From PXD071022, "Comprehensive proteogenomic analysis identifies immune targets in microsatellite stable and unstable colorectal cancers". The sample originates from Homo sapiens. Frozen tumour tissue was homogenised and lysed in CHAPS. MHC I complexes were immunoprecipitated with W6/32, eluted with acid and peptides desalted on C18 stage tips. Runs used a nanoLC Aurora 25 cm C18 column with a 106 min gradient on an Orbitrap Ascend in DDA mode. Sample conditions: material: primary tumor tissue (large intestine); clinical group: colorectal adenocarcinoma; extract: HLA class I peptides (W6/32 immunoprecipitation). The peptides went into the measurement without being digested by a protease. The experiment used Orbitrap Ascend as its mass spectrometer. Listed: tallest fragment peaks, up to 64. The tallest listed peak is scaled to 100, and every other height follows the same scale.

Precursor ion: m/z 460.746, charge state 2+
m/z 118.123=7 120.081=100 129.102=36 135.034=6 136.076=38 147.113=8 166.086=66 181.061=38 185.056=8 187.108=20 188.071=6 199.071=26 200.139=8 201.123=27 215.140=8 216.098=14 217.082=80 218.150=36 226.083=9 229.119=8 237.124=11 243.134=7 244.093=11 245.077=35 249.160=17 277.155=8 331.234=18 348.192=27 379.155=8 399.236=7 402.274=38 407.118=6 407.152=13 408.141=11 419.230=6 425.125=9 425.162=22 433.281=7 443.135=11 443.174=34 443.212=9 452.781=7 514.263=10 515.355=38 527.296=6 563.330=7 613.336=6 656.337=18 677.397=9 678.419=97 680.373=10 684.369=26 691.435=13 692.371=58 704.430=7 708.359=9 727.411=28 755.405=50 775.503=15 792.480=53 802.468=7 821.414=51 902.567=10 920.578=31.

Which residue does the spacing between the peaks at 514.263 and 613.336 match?
The residue matching the gap of 99.073 is valine (V), residue mass 99.068.

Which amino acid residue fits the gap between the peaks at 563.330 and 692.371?
For a gap of 129.041, the match is glutamate (E), with residue mass 129.043.

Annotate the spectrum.
y_1 +F = 166.09, y_2 +A = 237.12, y_5 +RVA = 563.33, y_6 +E = 692.37, y_7 +E = 821.41, b_2 +VE = 229.12, b_4 +ER = 514.26, b_5 +V = 613.34, b_6 +A = 684.37, b_7 +A = 755.41, a_2 = 201.12, a_7 = 727.41, imm(F) = 120.08

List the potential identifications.
VEERVAAF (very high, 99%)

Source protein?
Nuclear pore complex protein Nup93 (NUP93, Q8N1F7), residues 727 to 734.

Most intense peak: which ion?
The annotation at m/z 120.081 is imm(F), which stands for the immonium ion of phenylalanine.

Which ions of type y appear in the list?
y1, y2, y5, y6 and y7.

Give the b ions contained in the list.
b2, b4, b5, b6 and b7.